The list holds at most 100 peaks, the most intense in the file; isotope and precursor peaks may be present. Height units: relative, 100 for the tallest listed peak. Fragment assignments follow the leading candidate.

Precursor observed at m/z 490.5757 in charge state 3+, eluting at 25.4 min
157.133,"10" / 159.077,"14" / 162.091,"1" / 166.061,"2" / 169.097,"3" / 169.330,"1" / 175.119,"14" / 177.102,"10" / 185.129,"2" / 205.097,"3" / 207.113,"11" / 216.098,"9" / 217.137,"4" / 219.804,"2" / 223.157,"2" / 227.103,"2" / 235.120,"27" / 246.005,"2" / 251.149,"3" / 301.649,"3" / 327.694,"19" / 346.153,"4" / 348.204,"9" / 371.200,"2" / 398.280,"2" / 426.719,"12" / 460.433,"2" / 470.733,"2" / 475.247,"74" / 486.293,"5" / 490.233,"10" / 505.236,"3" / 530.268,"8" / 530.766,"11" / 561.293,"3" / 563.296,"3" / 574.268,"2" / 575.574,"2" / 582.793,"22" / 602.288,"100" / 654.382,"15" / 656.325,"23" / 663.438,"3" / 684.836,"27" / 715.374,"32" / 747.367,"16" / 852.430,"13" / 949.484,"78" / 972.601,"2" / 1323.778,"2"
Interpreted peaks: 175.119 (y1 +R), 505.236 (y4 +NSE), 602.288 (y5 +P), 301.649 (y5++), 715.374 (y6 +L), 852.430 (y7 +H), 426.719 (y7++), 949.484 (y8 +P), 475.247 (y8++), 582.793 (y10++ +SQ), 656.325 (y11++ +F), 684.836 (y12++ +G), 159.077 (b2 +TG), 530.268 (y9-H2O++), 530.766 (y9-NH3++), 177.102 (int. GF-CO), 205.097 (int. GF), 216.098 (int. SQ), 223.157 (int. HL-CO), 235.120 (int. PH), 251.149 (int. HL), 348.204 (int. PHL)
Peptide matches:
1) TGFSQPHLPNSER: 0.99
Mass error: -0.4 ppm
Explained intensity: 79%
Bond coverage: 9 of 12
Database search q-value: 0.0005
Residues whose order the peaks leave open: S4-Q5, N10-E12

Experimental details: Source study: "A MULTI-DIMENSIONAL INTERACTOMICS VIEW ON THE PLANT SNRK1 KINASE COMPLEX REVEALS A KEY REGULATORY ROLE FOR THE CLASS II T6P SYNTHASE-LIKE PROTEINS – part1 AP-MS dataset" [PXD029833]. Sample species: Arabidopsis thaliana. Enzyme: trypsin.